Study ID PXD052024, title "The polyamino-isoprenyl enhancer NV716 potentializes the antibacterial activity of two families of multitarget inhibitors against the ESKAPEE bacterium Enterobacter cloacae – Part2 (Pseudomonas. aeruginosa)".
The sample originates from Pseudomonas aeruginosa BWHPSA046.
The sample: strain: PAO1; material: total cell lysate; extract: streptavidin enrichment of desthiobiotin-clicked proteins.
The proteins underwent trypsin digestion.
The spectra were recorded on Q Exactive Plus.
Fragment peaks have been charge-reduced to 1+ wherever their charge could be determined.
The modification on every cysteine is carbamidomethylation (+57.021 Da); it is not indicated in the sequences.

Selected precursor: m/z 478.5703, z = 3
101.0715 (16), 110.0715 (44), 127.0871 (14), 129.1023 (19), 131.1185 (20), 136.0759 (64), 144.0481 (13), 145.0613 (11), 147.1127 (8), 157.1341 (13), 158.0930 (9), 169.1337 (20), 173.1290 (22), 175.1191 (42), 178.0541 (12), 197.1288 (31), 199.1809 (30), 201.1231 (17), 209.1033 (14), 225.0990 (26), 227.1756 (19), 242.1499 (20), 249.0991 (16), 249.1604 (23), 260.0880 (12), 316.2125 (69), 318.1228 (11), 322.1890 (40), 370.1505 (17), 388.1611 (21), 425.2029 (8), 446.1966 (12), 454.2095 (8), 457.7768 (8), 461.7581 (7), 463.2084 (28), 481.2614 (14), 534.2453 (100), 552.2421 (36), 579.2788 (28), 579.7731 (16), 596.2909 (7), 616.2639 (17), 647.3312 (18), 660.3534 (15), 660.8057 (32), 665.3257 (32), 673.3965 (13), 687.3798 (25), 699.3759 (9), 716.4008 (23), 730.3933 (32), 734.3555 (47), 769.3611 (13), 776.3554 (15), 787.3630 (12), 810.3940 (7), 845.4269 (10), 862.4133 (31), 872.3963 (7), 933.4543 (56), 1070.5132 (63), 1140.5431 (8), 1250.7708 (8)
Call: IYSHAQSLAQCR
Certainty: high
Mods: only the fixed ones
Chemical formula: C60H96N20O19S
Monoisotopic mass: 1432.6881 Da
Mass error: +0.7 ppm
Cleavages seen: 10 of 11
Protein: Bifunctional chorismate mutase/prephenate dehydratase (pheA, Q9HZ67)
Location: 194-205
Protein's organism: Pseudomonas aeruginosa
Order not fixed by the main ion series: Q10-C11
Labelled peaks: 101.0715 -> Imm-Q; 110.0715 -> Imm-H; 136.0759 -> Imm-Y; 158.0930 -> y1-NH3; 173.1290 -> internal-SL-CO; 175.1191 -> y1; 201.1231 -> internal-SL; 209.1033 -> internal-HA; 225.0990 -> internal-SH; 249.1604 -> a2; 318.1228 -> y2-NH3; 370.1505 -> internal-YSH-H2O; 388.1611 -> internal-YSH; 463.2084 -> y3; 534.2453 -> y4; 579.2788 -> y10²⁺; 647.3312 -> y5; 660.8057 -> y11²⁺; 734.3555 -> y6; 769.3611 -> b7-H2O; 787.3630 -> b7; 862.4133 -> y7; 933.4543 -> y8; 1070.5132 -> y9; 1140.5431 -> y10-NH3